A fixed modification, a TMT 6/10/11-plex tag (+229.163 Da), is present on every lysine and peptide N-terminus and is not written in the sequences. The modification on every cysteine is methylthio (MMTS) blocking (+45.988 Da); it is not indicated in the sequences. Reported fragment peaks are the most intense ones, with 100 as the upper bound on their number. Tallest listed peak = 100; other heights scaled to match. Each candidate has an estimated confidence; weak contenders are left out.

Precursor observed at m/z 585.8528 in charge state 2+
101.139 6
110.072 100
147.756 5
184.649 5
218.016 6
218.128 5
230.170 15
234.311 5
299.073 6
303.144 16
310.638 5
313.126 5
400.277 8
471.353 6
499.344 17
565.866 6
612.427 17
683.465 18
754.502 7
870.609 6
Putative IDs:
* AVVLAANHF	strong, 90%
Formula: C52[13C]4H88N13[15N]O13; Share of listed intensity explained: 78%; Cleavages seen: 6 of 8; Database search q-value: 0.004; Protein match: NAD(P) transhydrogenase, mitochondrial (NNT, A0A5F9CG18); Location: 203-211; Taxon: Oryctolagus cuniculus; Neutral mass: 1169.691 Da; Peptide ends: one end was not made by the enzyme; Stretches of unproven order: A1-V2, H8-F9
Peak identities: 303.144 y2, 400.277 b2, 499.344 b3, 612.427 b4, 683.465 b5, 754.502 b6, 471.353 a3, 110.072 H immonium, 230.170 cleaved tag

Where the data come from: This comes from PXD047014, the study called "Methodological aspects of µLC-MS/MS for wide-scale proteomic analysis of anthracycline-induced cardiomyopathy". Biological source: Oryctolagus cuniculus. The sample: strain: New Zealand White; material: left ventricular myocardium; tmt channels: daunorubicin-treated and saline control, 3 animals each. The protein sample was treated with trypsin for digestion. Instrument: Q Exactive; fragmentation: HCD.